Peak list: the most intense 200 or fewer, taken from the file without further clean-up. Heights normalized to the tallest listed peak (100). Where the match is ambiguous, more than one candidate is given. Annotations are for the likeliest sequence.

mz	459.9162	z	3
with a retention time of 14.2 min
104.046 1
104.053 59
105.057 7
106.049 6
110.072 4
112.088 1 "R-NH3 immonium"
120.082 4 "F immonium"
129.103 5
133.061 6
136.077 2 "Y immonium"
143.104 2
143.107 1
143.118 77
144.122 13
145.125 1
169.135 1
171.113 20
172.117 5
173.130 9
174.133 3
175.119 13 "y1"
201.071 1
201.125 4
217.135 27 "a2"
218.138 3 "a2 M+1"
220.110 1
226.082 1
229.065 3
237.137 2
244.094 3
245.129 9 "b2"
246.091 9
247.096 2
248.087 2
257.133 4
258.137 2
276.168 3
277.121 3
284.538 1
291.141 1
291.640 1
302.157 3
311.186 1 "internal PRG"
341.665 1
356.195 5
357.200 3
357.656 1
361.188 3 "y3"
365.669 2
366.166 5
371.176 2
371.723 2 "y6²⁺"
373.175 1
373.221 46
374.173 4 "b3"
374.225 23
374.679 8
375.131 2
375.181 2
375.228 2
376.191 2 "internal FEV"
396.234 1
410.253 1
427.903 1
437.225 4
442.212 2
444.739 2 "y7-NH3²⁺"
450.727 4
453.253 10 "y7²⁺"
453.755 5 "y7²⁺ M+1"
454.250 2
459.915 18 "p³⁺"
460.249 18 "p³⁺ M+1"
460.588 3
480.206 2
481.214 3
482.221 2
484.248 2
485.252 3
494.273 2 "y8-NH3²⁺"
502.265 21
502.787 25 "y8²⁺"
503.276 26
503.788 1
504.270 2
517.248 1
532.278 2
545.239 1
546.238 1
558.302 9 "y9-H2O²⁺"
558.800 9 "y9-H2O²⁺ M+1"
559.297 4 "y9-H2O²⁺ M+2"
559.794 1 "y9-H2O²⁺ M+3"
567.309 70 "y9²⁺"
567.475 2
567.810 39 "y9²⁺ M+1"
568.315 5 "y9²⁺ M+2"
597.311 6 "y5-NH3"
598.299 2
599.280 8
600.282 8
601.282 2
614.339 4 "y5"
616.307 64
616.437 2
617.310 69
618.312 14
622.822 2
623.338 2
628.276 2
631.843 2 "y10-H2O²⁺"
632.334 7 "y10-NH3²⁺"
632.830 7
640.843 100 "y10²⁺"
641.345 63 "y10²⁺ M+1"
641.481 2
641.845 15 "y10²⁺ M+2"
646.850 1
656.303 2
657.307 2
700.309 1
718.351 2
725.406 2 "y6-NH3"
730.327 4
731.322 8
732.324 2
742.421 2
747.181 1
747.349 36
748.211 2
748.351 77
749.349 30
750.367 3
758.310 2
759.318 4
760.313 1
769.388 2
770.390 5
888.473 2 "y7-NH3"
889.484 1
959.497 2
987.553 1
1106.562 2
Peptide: PFEVYKPRGER (99%)
Mass error: +4.8 ppm | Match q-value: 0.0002 | Protein: Uncharacterized protein (SAMN02745219_02948, A0A1M6KQQ0) | Residues: 2-12 | Measured neutral mass: 1376.727 Da | Order taken from the database: P7-R8, G9-E10
Apparently also in the isolation window: GLMNEPTR, 2+, precursor 459.23. Ions: 171.113 is b2; 276.168 is y2; 302.157 is b3; 373.221 is y3; 502.265 is y4; 545.239 is b5; 616.307 is y5; 747.349 is y6

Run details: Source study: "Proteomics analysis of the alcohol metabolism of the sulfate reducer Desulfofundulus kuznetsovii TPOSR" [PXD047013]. organism=Desulfofundulus sp. TPOSR. Recorded for this sample: strain: TPOSR (DSM 110707); genome: GCF_011393055.1; material: cells; treatment: lactate (20 mM) as electron donor; time: mid-exponential phase. Digestion of the proteins employed trypsin. Fragmentation was carried out by HCD, with Orbitrap Exploris 480 as the instrument.